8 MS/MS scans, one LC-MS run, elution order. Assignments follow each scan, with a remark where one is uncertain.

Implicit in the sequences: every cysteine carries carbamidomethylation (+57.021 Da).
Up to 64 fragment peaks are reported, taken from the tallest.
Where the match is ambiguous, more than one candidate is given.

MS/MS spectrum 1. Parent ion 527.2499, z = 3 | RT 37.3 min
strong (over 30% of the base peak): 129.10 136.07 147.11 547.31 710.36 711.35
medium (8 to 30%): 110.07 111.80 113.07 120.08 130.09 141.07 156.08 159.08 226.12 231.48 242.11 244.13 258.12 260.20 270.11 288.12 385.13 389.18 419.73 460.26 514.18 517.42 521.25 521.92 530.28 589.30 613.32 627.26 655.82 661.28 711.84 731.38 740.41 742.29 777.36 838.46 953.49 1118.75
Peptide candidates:
#1 GTEDE[-18.0106]LDKYSEALK (low, 40%)
#2 GTE[-18.0106]DELDKYSEALK (very low, 20%)
#3 GTED[-18.0106]ELDKYSEALK (very low, 20%)
#4 GT[-18.0106]EDELDKYSEALK (very low, 10%)
#5 anything else (very low, 10%)
Same sequence; the site is what is uncertain.
Fragment assignments (first sequence): 129.10 y1-H2O, 136.07 immonium Y, 147.11 y1, 710.36 y6, 547.31 y5, 711.35 y12 2+, 130.09 y1-NH3, 627.26 b6, 141.07 b2-H2O, 521.25 prec-H2O 3+, 530.28 y5-NH3, 742.29 b7, 589.30 y10 2+, 514.18 b5, 260.20 y2, 385.13 b4-H2O, 270.11 b3-H2O, 838.46 y7, 953.49 y8, 244.13 int(DK), 159.08 b2, 419.73 y7 2+, 288.12 b3

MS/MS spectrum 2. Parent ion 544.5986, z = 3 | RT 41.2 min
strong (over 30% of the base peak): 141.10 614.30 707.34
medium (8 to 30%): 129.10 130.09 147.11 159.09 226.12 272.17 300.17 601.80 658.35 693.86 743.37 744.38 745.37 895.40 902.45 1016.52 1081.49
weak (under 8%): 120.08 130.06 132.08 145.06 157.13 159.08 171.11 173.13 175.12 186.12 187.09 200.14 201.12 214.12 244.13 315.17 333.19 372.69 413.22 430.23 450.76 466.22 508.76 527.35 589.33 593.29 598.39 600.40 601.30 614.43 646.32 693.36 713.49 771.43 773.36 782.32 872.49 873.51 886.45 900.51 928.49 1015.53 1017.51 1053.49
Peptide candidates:
#1 GSVVSEVDDISIPDLS (low, 45%)
#2 anything else (low, 55%)
Fragment assignments: 226.12 b3-H2O, 745.37 a8, 658.35 b7, 201.12 y2-H2O, 773.36 b8, 244.13 b3, 430.23 b5, 145.06 b2

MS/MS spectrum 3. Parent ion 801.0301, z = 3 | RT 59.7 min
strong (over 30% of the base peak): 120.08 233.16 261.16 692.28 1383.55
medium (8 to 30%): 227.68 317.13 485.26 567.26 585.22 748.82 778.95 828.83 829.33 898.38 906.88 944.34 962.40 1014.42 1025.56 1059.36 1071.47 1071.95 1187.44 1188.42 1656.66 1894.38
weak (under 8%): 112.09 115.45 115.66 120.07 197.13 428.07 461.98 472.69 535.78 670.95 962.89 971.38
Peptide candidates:
#1 FLLSQGVCIPVQDCGCTHN[-17.0265]GR (moderate, 70%)
#2 anything else (very low, 30%)
Fragment assignments: 1383.55 y12, 692.28 y12 2+, 233.16 a2, 261.16 b2, 120.08 immonium F, 906.88 y16 2+, 1014.42 y18 2+, 1187.44 y10, 748.82 y13 2+, 317.13 int(GVC), 829.33 y14 2+ 13C, 1059.36 y9, 828.83 y14 2+, 567.26 y5, 944.34 y8, 585.22 y10-H2O 2+, 962.40 y17-NH3 2+, 1656.66 y14, 898.38 y16-NH3 2+

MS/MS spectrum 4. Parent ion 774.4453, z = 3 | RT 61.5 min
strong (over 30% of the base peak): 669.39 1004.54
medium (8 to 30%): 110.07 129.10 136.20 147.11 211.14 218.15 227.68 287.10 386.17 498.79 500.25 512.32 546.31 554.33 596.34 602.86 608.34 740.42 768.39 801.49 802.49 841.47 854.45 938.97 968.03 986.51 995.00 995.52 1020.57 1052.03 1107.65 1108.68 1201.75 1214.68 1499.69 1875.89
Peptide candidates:
#1 K[+43.0058]QLVKPEQLPIYTAPPLQSK (very low, 30%)
#2 anything else (moderate, 70%)
Fragment assignments: 669.39 y6, 1004.54 y9, 1214.68 y11, 1107.65 b9, 129.10 y1-H2O, 841.47 y8, 602.86 b10 2+, 554.33 b9 2+, 740.42 y7, 512.32 b4, 147.11 y1

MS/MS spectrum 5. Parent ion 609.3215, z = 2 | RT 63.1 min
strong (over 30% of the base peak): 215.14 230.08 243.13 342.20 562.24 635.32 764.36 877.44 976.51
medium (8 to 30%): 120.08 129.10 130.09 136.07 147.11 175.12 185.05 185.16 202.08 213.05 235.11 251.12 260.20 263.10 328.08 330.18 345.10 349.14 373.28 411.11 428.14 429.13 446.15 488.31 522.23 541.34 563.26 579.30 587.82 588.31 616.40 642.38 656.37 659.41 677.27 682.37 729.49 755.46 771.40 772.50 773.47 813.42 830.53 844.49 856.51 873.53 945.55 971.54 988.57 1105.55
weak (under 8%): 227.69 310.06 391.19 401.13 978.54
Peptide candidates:
#1 DNDTLK[+43.0058]DLLK (high, 90%)
Explained intensity: 29%
Bonds covered: 8 of 9
Protein: Golgi reassembly-stacking protein 2 (GORASP2, Q9H8Y8)
Fragment assignments: 342.20 int(DLL), 230.08 b2, 147.11 y1, 659.41 y5, 488.31 y4, 129.10 y1-H2O, 873.53 y7, 642.38 y5-NH3, 755.46 y6-NH3, 971.54 y8-NH3, 345.10 b3, 446.15 b4, 988.57 y8, 429.13 b4-NH3, 856.51 y7-NH3, 130.09 y1-NH3, 202.08 a2, 260.20 y2, 328.08 b3-NH3, 428.14 b4-H2O, 213.05 b2-NH3, 373.28 y3

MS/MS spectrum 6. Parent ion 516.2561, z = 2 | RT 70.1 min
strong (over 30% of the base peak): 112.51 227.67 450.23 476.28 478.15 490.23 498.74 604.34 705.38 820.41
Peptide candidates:
#1 NPDTGAISTR (high, 90%)
Explained intensity: 58%
Bonds covered: 4 of 9
Protein: Cadherin-1 (CDH1, P12830)
Fragment assignments: 604.34 y6, 705.38 y7, 450.23 y9-H2O 2+, 820.41 y8, 476.28 y4

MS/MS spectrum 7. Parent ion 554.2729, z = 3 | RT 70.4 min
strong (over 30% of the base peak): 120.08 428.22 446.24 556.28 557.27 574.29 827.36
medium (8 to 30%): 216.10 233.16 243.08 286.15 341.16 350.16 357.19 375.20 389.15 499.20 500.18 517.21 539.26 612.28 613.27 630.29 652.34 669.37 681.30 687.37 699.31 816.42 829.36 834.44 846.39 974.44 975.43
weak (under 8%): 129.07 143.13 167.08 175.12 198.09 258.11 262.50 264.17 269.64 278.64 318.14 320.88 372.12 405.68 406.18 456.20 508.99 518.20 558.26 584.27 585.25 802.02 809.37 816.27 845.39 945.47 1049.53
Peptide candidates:
#1 QMEQISQFLQAAE[-18.0106]R (low, 50%)
#2 QMEQIS[-18.0106]QFLQAAER (very low, 35%)
#3 anything else (very low, 15%)
Same sequence; the site is what is uncertain.
Protein: Transgelin-2 (TAGLN2, P37802)
Fragment assignments (first sequence): 120.08 immonium F, 556.28 y5, 428.22 y4, 827.36 b7-H2O, 669.37 y6, 499.20 b4-H2O, 517.21 b4, 500.18 b4-NH3, 974.44 b8-H2O, 975.43 b8-NH3, 630.29 b5, 613.27 b5-NH3, 539.26 y5-NH3, 612.28 b5-H2O, 699.31 b6-H2O, 389.15 b3, 216.10 int(SQ), 357.19 y3, 652.34 y6-NH3, 243.08 b2-NH3, 286.15 y2, 175.12 y1, 258.11 int(EQ), 269.64 y5-H2O 2+, 845.39 b7, 278.64 y5 2+, 372.12 b3-NH3, 198.09 int(SQ-H2O)

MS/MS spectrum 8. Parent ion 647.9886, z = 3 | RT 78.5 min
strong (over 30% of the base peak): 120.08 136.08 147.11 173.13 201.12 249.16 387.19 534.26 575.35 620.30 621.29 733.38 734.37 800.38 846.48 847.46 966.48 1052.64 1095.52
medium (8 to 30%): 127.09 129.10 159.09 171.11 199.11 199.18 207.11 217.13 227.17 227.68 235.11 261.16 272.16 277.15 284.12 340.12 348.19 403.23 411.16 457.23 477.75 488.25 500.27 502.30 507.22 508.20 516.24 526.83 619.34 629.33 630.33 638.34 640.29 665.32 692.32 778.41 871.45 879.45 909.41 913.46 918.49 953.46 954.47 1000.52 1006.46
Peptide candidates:
#1 LYAYEPADTALLLDN[+0.9840]MK (low, 55%)
#2 LYAYEPADTALLLDNMK selected as M+1 (very low, 15%)
#3 anything else (very low, 30%)
Deamidation and a 13C precursor both add about 1 Da.
Fragment assignments (first sequence): 1095.52 b10, 621.29 y5, 136.08 immonium Y, 249.16 a2, 734.37 y6, 847.46 y7, 147.11 y1, 277.15 b2, 129.10 y1-H2O, 640.29 b5, 284.12 int(PAD), 457.23 int(LLDN[+0.9840]), 918.49 y8, 348.19 b3, 508.20 y4, 1006.46 b9-H2O

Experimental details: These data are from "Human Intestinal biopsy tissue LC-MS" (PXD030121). Derived from Homo sapiens. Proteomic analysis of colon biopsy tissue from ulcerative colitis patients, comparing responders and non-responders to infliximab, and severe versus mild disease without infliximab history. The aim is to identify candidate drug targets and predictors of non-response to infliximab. Conditions of this sample: material: colon biopsy tissue; clinical group: severe ulcerative colitis; treatment: none (no infliximab history). The digestion used trypsin. Instrument: Orbitrap Exploris 480, HCD.